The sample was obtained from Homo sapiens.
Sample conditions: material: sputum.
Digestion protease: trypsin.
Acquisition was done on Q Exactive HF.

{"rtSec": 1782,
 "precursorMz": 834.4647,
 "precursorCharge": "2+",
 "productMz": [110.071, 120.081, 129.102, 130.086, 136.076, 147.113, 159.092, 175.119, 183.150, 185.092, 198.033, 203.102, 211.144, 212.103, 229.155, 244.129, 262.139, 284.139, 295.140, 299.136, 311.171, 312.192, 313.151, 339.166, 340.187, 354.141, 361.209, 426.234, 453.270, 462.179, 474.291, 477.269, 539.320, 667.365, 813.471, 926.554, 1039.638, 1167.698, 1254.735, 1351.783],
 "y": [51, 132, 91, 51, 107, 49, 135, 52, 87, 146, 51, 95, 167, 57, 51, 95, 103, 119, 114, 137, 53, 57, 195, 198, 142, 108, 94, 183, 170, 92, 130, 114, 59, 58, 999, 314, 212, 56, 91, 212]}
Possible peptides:
- TTNPSQLLPLELVDK (confidence 0.99)
PTMs: none | Chemical formula: C74H126N18O25 | Calculated monoisotopic mass: 1666.9142 Da | Precursor mass error: +0.4 ppm | Matched intensity: 76% | Cleavages seen: 11 of 14 | Observed mass: 1666.915 Da | Peptide ends: one end was not made by the enzyme
Ions assigned: y1-H2O+ at 129.102; y1-NH3+ at 130.086; y1+ at 147.113; int. LP-CO at 183.150; b2-H2O+ at 185.092; b2+ at 203.102; int. LP at 211.144; int. NP at 212.103; y2-H2O+ at 244.129; y2+ at 262.139; int. TNP-H2O at 295.140; b3-H2O+ at 299.136; int. TNP at 313.151; int. PLE at 340.187; y3+ at 361.209; int. PSQL at 426.234; int. LPLE at 453.270; y4+ at 474.291; int. PSQLL at 539.320; int. PLELVD at 667.365; y7+ at 813.471; y8+ at 926.554; y9+ at 1039.638; y10+ at 1167.698; y11+ at 1254.735; y12+ at 1351.783